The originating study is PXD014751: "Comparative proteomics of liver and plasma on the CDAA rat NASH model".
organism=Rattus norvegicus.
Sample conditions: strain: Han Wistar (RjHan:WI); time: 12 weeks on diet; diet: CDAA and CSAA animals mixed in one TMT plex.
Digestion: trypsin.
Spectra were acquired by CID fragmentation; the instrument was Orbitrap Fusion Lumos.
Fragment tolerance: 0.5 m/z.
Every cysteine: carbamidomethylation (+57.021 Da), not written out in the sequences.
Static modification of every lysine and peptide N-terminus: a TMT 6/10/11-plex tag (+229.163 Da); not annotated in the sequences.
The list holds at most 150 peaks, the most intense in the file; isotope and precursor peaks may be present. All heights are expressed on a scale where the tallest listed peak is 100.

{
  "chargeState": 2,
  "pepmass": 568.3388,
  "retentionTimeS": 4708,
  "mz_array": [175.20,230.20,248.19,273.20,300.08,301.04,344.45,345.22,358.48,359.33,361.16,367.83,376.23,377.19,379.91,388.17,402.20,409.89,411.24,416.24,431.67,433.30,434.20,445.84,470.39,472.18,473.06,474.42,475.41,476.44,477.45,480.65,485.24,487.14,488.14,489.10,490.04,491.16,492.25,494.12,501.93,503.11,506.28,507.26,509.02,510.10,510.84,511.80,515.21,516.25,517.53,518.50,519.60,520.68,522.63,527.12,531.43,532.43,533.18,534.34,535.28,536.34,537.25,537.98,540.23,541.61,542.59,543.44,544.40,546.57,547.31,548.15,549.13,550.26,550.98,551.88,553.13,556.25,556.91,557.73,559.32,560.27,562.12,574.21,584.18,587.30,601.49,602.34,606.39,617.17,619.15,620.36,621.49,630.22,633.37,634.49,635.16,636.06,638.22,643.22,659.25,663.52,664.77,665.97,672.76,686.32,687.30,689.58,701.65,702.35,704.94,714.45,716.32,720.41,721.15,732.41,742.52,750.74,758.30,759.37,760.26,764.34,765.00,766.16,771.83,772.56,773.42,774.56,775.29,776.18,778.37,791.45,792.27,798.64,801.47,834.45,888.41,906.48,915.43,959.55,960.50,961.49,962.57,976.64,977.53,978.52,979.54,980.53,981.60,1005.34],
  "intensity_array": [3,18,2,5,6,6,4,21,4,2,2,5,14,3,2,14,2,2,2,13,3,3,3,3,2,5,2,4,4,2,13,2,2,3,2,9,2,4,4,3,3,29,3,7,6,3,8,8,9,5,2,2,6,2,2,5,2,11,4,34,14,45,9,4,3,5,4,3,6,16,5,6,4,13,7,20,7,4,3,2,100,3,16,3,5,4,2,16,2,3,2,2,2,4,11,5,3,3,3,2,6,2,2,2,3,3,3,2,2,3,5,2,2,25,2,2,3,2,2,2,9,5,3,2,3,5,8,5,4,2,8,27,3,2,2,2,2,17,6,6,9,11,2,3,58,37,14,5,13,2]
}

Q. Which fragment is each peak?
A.
376.23 y1 +K
477.45 y2 +T
534.34 y3 +G
633.37 y4 +V
720.41 y5 +S
791.45 y6 +A
345.22 b1 +D
416.24 b2 +A
503.11 b3 +S
602.34 b4 +V
659.25 b5 +G
760.26 b6 +T
773.42 y6-H2O
485.24 b3-H2O
388.17 a2
559.32 precursor-H2O^2+
377.19 y1 iso1
535.28 y3 iso1
634.49 y4 iso1
774.56 y6-H2O iso1
792.27 y6 iso1

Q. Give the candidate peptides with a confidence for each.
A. DASVGTK (confident, 99%)

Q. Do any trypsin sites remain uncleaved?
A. The peptide contains none.